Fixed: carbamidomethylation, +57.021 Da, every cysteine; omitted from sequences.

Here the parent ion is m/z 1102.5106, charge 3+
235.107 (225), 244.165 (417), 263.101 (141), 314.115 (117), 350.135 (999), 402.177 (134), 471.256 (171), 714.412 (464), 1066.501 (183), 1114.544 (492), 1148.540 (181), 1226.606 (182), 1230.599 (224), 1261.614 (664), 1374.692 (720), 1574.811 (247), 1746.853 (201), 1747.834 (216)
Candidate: SFDLSWQFYGDNVGDTVLFGDNNPASSKPK (probable)
Chemical formula: C149H213N37O49; Precursor mass error: -6.4 ppm; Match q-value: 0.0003; Precursor neutral mass: 3304.510 Da; Stretches of unproven order: S1-F2, L4-V13, G14-D15, T16-V17, G20-N23, P24-K28, P29-K30
Fragment assignments: 235.107 b2, 244.165 y2, 263.101 FD internal, 350.135 b3, 402.177 SWQ internal, 471.256 PASSK internal, 714.412 y7, 1114.544 y11, 1261.614 y12, 1374.692 y13, 1574.811 y15, 1746.853 y17

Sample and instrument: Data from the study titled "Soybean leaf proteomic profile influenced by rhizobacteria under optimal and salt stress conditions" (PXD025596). Sample organism: Glycine max. Sample conditions: material: leaf; setting: growth chamber, vermiculite; time: 28 days after planting. Digestion protease: trypsin. The instrument was Q Exactive HF.